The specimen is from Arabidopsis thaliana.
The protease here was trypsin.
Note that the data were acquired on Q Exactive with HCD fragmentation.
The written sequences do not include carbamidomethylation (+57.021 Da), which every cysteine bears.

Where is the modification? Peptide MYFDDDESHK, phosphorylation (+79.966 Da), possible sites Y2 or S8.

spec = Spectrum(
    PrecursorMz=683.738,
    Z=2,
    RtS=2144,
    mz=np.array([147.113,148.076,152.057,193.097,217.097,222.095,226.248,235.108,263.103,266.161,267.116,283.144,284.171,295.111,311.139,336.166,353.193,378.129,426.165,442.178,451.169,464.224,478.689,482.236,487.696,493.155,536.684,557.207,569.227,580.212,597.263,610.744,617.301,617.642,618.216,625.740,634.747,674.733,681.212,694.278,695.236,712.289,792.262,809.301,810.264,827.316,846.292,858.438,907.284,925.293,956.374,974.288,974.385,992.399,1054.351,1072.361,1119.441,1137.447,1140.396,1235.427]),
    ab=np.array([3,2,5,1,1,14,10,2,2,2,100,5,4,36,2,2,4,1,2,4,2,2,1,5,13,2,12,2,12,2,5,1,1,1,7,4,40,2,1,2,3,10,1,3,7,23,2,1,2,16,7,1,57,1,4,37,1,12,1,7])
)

The modified site is S8, giving MYFDDDES[Phospho]HK. The site that agrees with b2 at 295.111, y7 at 925.293 and y8 at 1072.361 is S8 and not Y2.

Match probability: 99%
Assigned peaks:
267.116 → a2
974.385 → y8-H3PO4
634.747 → precursor-H3PO4²⁺
1072.361 → y8
295.111 → b2
827.316 → y7-H3PO4
925.293 → y7
487.696 → y8-H3PO4²⁺
1137.447 → y9-H3PO4
569.227 → y9-H3PO4²⁺
536.684 → y8²⁺
712.289 → y6-H3PO4
618.216 → y9²⁺
810.264 → y6
1235.427 → y9
597.263 → y5-H3PO4
283.144 → int(YF-CO)
482.236 → y4-H3PO4
442.178 → b3
1054.351 → y8-H2O
284.171 → y2
353.193 → y3-H3PO4
695.236 → y5
147.113 → y1
674.733 → precursor-H2O²⁺
557.207 → b4
451.169 → y3
426.165 → int(YFD)
311.139 → int(YF)
580.212 → y4
266.161 → y2-H2O
263.103 → int(FD)
235.108 → int(FD-CO)
493.155 → int(FDDD)
907.284 → y7-H2O
378.129 → int(FDD)
792.262 → y6-H2O